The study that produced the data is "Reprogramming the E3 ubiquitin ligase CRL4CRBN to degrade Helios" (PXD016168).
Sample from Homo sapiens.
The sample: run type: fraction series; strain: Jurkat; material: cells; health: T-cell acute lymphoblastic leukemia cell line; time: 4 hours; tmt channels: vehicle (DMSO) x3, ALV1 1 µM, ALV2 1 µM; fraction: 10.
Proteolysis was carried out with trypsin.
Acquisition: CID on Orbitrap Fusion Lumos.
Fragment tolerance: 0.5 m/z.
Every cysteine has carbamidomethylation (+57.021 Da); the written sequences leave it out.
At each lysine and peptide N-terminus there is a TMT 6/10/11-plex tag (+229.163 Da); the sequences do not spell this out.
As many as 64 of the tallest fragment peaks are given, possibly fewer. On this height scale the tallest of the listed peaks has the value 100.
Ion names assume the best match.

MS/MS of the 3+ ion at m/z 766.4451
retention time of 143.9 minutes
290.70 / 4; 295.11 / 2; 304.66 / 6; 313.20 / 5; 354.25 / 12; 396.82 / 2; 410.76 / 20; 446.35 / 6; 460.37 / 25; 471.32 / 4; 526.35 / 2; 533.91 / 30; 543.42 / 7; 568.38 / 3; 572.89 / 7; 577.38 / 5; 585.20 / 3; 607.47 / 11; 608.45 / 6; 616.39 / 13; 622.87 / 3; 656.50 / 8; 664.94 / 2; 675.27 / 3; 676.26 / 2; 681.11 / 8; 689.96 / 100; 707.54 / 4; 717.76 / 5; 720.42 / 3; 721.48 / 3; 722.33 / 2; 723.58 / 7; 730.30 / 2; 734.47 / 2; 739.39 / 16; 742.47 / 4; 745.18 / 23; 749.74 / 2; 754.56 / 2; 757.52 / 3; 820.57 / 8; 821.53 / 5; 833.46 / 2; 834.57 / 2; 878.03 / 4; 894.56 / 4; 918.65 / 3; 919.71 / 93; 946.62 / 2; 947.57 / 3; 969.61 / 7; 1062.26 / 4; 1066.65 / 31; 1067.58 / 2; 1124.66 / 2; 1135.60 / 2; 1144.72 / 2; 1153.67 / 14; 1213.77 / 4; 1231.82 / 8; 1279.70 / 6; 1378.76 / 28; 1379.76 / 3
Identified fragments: b4^2 at 354.25, b5^2 at 410.76, y4 at 446.35, b6^2 at 460.37, b2 at 471.32, y5-NH3 at 526.35, y10^2 at 533.91, y5 at 543.42, b8^2 at 572.89, y11^2 at 577.38, b9-H2O^2 at 607.47, b9^2 at 616.39, y6 at 656.50, b10^2 at 664.94, y13-H2O^2 at 681.11, y13^2 at 689.96, b4 at 707.54, y14^2 at 739.39, b5 at 820.57, b14^2 at 878.03, b6 at 919.71, y9 at 969.61, b18^2 at 1062.26, y10 at 1066.65, y10 13C at 1067.58, b8 at 1144.72, y11 at 1153.67, b9-H2O at 1213.77, b9 at 1231.82, y13 at 1378.76, y13 13C at 1379.76
Match: QLHVLVPQSPPTDLPGLTR
Confidence: 99%
PTMs: only the fixed ones; Elemental formula: C101[13C]4H174N27[15N]O29; Monoisotopic mass: 2296.3106 Da; Precursor error: +1.2 ppm; Share of listed intensity explained: 79%; Cleavages seen: 11 of 18; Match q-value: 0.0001; From protein: Mediator of RNA polymerase II transcription subunit 26 (MED26, O95402); Residues: 527-545; Species: Homo sapiens; Neutral mass: 2296.313 Da